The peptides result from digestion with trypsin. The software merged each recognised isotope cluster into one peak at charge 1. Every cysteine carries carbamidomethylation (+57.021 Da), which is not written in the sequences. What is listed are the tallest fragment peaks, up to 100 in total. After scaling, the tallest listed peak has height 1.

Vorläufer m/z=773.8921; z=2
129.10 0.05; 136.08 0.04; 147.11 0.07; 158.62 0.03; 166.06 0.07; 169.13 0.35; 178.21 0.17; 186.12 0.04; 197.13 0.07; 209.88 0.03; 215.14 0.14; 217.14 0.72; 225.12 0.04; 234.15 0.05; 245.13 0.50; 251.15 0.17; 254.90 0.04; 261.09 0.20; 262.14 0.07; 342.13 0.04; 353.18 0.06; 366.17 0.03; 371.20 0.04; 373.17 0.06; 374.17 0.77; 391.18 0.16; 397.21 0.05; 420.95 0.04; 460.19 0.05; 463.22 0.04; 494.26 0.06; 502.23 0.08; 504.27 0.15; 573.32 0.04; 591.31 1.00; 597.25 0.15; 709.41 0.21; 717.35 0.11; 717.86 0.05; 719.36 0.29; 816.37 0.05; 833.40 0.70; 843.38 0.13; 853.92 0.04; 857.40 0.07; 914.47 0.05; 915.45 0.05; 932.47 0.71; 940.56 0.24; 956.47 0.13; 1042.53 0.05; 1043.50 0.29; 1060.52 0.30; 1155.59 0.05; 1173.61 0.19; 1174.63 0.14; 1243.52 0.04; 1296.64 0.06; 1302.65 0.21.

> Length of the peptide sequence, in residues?
13 residues.

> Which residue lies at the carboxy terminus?
K (lysine).

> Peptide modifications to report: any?
No reportable modification.

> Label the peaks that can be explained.
y1-H2O (129.10); Y immonium (136.08); y1 (147.11); y2 (234.15); b2 (251.15); b3 (366.17); y3 (397.21); int(DCAI) (460.19); y4 (494.26); y5 (591.31); b5 (597.25); y12^2 (717.35); b7 (857.40); b8 (956.47); y11 (1296.64)

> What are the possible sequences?
IHDCAIFVPPYSK
Est. probability: 99%
Also possible: none

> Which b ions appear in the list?
b2, b3, b5, b7 and b8.

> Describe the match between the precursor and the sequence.
Calc. m/z 773.8898, error +3.0 ppm.